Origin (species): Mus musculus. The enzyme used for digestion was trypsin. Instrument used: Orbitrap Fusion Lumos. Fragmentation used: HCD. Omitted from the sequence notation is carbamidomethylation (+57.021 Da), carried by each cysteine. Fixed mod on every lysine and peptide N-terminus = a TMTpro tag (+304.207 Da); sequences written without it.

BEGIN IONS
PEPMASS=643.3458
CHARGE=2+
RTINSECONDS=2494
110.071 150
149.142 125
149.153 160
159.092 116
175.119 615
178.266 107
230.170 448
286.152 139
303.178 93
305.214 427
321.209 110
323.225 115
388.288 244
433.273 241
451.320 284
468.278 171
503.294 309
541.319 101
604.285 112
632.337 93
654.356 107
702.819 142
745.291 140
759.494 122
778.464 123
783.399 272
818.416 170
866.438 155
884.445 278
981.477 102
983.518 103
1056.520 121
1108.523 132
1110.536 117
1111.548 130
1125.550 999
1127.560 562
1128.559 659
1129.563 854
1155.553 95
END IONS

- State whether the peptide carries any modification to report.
  No modifications to list.

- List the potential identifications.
  YWETVQR
Confidence: almost certain, 99%

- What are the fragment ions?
  159.092 = immonium W, 175.119 = y1, 286.152 = y2-17, 303.178 = y2, 305.214 = whole tag, 468.278 = b1, 503.294 = y4, 632.337 = y5, 654.356 = b2, 783.399 = b3, 818.416 = y6, 866.438 = b4-18, 884.445 = b4, 983.518 = b5

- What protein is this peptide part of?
  Acetyl-coenzyme A synthetase 2-like, mitochondrial (Acss1, Q99NB1), residues 365 to 371.

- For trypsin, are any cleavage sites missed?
  No.

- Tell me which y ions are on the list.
  y1, y2, y4, y5 and y6.

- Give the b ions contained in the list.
  b1, b2, b3, b4 and b5.